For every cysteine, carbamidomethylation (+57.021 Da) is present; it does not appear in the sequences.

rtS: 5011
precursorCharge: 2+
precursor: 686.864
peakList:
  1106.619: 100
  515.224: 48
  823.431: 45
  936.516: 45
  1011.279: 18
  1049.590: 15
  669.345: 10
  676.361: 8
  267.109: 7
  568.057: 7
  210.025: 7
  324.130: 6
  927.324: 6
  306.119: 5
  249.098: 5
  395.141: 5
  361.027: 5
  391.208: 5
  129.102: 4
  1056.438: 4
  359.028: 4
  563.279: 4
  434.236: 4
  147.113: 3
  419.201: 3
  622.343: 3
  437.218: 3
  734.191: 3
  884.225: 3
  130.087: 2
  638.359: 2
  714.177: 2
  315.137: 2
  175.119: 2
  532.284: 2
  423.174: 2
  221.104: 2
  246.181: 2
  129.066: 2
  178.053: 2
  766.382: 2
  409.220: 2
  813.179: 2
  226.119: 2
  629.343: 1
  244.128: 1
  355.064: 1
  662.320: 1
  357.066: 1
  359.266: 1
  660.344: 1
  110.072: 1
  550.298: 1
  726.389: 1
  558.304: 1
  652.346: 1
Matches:
  EHGLIFLETSAR (prob. 99%)
Chemical formula: C61H97N17O19; Calculated monoisotopic mass: 1371.7147 Da; Intensity explained: 61%; Bonds covered: 9 of 11; Observed mass: 1371.713 Da; Order not fixed by the main ion series: T9-A11
Fragment matches:
  1106.619 y10
  823.431 y7
  936.516 y8
  1049.590 y9
  676.361 y6
  267.109 b2
  324.130 b3
  306.119 b3-H2O
  249.098 b2-H2O
  563.279 y5
  434.236 y4
  419.201 b4-H2O
  622.343 y11++
  437.218 b4
  175.119 y1
  532.284 b5-H2O
  409.220 a4
  110.072 imm. H
  550.298 b5

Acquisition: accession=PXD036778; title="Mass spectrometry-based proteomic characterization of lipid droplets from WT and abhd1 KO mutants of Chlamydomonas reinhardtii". Sample: Chlamydomonas reinhardtii. Conditions of this sample: material: isolated lipid droplets; treatment: nitrogen starvation; genotype: wild type. The peptides result from digestion with trypsin. Acquisition was done on Q Exactive HF.